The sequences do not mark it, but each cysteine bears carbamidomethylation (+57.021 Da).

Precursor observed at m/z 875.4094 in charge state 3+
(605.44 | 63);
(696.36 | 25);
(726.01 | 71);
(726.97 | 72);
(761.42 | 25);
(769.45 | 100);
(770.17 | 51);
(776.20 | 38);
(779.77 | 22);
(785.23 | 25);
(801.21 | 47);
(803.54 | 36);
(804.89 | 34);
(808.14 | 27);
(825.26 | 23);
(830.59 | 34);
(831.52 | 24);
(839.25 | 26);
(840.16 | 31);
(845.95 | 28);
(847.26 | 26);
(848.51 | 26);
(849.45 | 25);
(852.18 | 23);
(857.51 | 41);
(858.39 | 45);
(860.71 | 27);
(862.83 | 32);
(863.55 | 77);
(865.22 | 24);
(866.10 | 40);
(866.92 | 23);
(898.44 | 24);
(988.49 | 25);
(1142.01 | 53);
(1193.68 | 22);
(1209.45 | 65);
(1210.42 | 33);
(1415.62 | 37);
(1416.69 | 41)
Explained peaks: 696.36 -> y6 | 825.26 -> y7 | 1209.45 -> y11 | 605.44 -> y11++ | 726.01 -> y13++ | 848.51 -> y15++ | 1415.62 -> b14 | 865.22 -> b17++ | 808.14 -> y7-NH3 | 1210.42 -> y11 M+1 | 1416.69 -> b14 M+1
Ranked matches:
1) AGTPTPTGFVMNLQPSEAEAGFDMR - 90%
PTMs: none; Elemental formula: C113H174N30O38S2; Calculated monoisotopic mass: 2623.2047 Da; Explained intensity: 29%; Backbone bonds with an ion: 6 of 24; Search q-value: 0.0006; From protein: N-acyl-aliphatic-L-amino acid amidohydrolase (KP509_15G005100, A0A8T2T0R0); Neutral mass: 2623.206 Da; Order not shown by the fragments: A1-V10, M11-N12, L13-Q14, P15-E17, A20-R25

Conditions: Taxon: Ceratopteris richardii. The sample: run type: fraction series; material: frond extract; extract: native extract, size exclusion chromatography. The digesting enzyme was trypsin. The data come from Orbitrap Fusion. Low-resolution MS/MS; allow 0.5 m/z on fragment masses.